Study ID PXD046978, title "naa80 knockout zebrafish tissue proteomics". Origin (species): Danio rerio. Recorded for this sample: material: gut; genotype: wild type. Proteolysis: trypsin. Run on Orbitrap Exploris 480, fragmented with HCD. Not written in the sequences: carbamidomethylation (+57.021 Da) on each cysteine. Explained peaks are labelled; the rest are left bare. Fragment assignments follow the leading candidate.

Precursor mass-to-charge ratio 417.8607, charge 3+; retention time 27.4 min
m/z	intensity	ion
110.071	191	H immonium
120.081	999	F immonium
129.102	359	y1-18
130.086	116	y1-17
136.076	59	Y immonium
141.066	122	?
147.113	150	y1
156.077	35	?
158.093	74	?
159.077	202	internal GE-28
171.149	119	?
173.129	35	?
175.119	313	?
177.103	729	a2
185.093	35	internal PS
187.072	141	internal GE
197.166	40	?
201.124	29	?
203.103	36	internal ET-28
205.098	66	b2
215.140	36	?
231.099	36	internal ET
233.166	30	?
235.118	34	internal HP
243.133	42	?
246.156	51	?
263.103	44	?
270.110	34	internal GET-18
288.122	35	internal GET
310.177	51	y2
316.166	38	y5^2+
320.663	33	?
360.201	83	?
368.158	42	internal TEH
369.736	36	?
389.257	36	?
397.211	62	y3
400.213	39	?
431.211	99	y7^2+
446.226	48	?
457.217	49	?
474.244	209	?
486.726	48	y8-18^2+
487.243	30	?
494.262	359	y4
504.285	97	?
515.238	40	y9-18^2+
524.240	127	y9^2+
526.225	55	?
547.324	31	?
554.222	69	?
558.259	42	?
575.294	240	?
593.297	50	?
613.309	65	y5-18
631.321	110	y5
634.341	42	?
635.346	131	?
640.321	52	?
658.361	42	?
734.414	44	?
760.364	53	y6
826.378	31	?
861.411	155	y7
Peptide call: GFGETEHPSYK 99%
Modified residues: none; Calculated mass: 1250.5568 Da; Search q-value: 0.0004; Protein: Sucrase-isomaltase, intestinal (si, A0AC58HWA7); Location: 1091-1101; Protein's organism: Danio rerio; Measured neutral mass: 1250.560 Da; Specificity: one end was not made by the enzyme; Order not shown by the fragments: G1-F2, G3-E4